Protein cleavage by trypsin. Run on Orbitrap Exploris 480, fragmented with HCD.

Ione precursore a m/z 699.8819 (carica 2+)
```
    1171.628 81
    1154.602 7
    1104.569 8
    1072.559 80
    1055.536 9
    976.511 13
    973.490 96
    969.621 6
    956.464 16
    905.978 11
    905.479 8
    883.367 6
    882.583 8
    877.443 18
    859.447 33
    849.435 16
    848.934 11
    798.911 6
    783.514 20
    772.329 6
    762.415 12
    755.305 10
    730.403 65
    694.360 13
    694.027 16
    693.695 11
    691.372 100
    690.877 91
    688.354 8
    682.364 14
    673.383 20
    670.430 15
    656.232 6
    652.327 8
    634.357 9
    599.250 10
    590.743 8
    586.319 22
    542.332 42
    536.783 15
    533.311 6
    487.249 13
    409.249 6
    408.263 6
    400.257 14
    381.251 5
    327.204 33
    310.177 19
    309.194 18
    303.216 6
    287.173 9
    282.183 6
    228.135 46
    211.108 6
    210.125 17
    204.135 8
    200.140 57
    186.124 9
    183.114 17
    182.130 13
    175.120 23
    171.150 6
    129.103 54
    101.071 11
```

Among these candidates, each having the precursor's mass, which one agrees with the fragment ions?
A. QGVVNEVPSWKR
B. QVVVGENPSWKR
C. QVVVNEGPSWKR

It's C: QVVVNEGPSWKR. Matching b and y ions: 3 for A, 11 for B and 13 for C.

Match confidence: firm, 99%
Peaks accounted for: 101.071 [a1] | 175.120 [y1] | 200.140 [a2] | 210.125 [b2-H2O] | 211.108 [b2-NH3] | 228.135 [b2] | 303.216 [y2] | 309.194 [b3-H2O] | 310.177 [b3-NH3] | 327.204 [b3] | 408.263 [b4-H2O] | 409.249 [b4-NH3] | 487.249 [y8 2+] | 536.783 [y9 2+] | 586.319 [y10 2+] | 652.327 [b6-NH3] | 673.383 [y5] | 690.877 [p-H2O 2+] | 691.372 [p-NH3 2+] | 730.403 [y6] | 859.447 [y7] | 956.464 [y8-NH3] | 973.490 [y8] | 1055.536 [y9-NH3] | 1072.559 [y9] | 1154.602 [y10-NH3] | 1171.628 [y10]
Likely also present: TGKITFTDKQVDQTTGTVR, charge 3, m/z 699.37; its peaks: 287.173 [b3] | 400.257 [b4] | 634.357 [y6] | 762.415 [y7] | 877.443 [y8] | 976.511 [y9] | 1104.569 [y10]